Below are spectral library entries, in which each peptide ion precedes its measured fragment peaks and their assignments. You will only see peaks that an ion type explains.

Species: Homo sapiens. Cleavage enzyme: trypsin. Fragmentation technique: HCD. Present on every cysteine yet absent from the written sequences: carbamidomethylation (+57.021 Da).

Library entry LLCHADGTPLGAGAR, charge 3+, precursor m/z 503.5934
110.071=17 imm(H); 133.044=6 imm(C(cam)); 158.093=17 y1-NH3; 175.119=65 y1; 199.181=13 a2;
227.173=6 b2; 286.151=10 y3-NH3; 303.177=9 y3; 321.189=18 y7++; 374.215=11 y4;
414.209=8 y5-NH3; 431.236=100 y5; 474.224=5 b9-H2O++; 524.270=8 b4; 544.322=45 y6;
595.306=8 b5; 641.375=32 y7; 710.321=8 b6; 767.364=6 b7; 850.391=22 b8-H2O;
868.403=13 b8
Confidence: secure

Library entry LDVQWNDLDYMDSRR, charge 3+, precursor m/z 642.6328
112.087=10 imm(R-NH3); 136.075=28 imm(Y); 159.092=35 imm(W); 175.119=56 y1; 187.107=26 internal DV-CO;
201.123=49 a2; 209.629=13 y3++; 211.108=9 b2-H2O; 215.103=10 internal DV; 228.135=23 internal VQ;
229.118=75 b2; 230.078=8 internal ND; 287.150=7 internal QW-CO; 301.129=5 internal WN; 315.147=5 internal QW;
328.188=10 b3; 343.161=17 internal DVQ; 401.228=11 y3-NH3; 414.195=70 y6++; 416.157=7 internal WND;
418.252=35 y3; 458.190=5 internal NDLD; 471.711=12 y7++; 516.252=8 y4-NH3; 519.247=5 y8-H2O++;
528.252=68 y8++; 585.766=16 y9++; 634.268=11 y10-NH3++; 647.289=11 y5-NH3; 664.317=4 y5;
727.318=11 y11-NH3++; 735.825=100 y11++; 790.858=13 y12-H2O++; 791.343=50 y12-NH3++; 799.851=29 y12++;
809.378=12 y6-H2O; 810.363=18 y6-NH3; 827.382=26 y6; 849.392=33 y13++; 898.395=9 y14-NH3++;
906.908=28 y14++; 925.380=16 y7-NH3; 942.406=7 y7; 1038.474=7 y8-NH3; 1055.490=6 y8;
1153.514=6 y9-NH3; 1267.541=9 y10-NH3
Confidence: secure

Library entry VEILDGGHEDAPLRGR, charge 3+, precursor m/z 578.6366
110.071=68 imm(H); 169.097=9 internal AP; 175.119=43 y1; 183.149=14 internal PL-CO; 201.123=71 a2;
211.145=7 internal PL; 229.118=99 b2; 232.141=12 y2; 252.109=8 internal GGH; 335.211=29 y6++;
342.201=10 b3; 381.154=7 internal GGHE; 457.246=9 y8++; 464.908=9 y13+++; 525.775=9 y9++;
554.292=11 y10++; 574.281=8 y11-NH3++; 582.799=100 y11++; 631.797=18 y12-NH3++; 640.306=56 y12++;
669.416=36 y6; 696.852=58 y13++; 753.391=38 y14++; 753.899=40 y14++ 13C; 767.409=8 y7-NH3;
817.920=16 y15++; 896.450=10 y8-NH3; 897.448=10 y8-NH3 13C
Confidence: secure

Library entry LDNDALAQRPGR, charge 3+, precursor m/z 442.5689
112.087=6 imm(R-NH3); 155.082=5 internal PG; 157.133=15 internal AL-CO; 158.092=4 y1-NH3; 175.119=29 y1;
185.129=9 internal AL; 201.123=25 a2; 202.084=4 internal DN-CO; 229.119=13 b2; 230.078=19 internal DN;
301.115=13 internal NDA; 312.167=4 y3-NH3; 329.194=22 y3; 334.183=4 y6-NH3++; 342.698=22 y6++;
345.105=10 internal DND; 399.241=12 y7++; 416.141=8 internal DNDA; 434.759=81 y8++; 468.270=6 y4-NH3;
492.272=25 y9++; 540.780=16 y10-NH3++; 549.295=100 y10++; 596.324=13 y5-NH3; 597.803=8 y11-H2O++;
598.297=18 y11-NH3++; 606.808=83 y11++; 667.367=34 y6-NH3; 684.389=12 y6; 780.455=16 y7-NH3
Confidence: secure